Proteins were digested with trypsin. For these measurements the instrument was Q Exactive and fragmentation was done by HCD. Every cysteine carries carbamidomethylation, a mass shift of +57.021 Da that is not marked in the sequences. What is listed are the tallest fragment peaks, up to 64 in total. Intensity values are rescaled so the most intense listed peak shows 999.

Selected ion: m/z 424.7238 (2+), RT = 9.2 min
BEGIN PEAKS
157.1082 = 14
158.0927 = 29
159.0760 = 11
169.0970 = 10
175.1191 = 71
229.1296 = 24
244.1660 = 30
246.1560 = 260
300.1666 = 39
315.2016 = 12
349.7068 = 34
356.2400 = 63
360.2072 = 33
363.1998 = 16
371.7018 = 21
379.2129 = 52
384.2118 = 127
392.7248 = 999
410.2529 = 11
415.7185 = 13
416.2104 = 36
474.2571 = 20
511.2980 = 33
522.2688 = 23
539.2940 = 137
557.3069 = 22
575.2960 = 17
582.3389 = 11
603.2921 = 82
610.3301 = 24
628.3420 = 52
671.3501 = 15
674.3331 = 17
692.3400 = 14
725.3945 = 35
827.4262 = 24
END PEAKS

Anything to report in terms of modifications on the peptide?
Yes, the peptide carries oxidation on M3.

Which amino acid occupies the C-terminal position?
Arginine [R].

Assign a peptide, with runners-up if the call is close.
RAM(+15.99)VEAR
Assignment confidence: 99%

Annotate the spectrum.
* 157.11 = y1-H2O
* 158.09 = y1-NH3
* 175.12 = y1
* 229.13 = y2-NH3
* 246.16 = y2
* 392.72 = parent-CH4SO^2+
* 410.25 = b4-CH4SO
* 415.72 = parent-H2O^2+
* 416.21 = parent-NH3^2+
* 539.29 = b5-CH4SO
* 557.31 = y5-CH4SO
* 575.30 = a5
* 603.29 = b5
* 610.33 = b6-CH4SO
* 628.34 = y6-CH4SO
* 674.33 = b6
* 692.34 = y6

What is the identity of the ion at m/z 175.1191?
At m/z 175.1191: y1, corresponding to the last residue (R), charge 1+.

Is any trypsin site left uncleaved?
1, on the C-terminal side of R1.

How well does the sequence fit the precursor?
Using the theoretical m/z of 424.7240, one obtains an error of -0.4 ppm.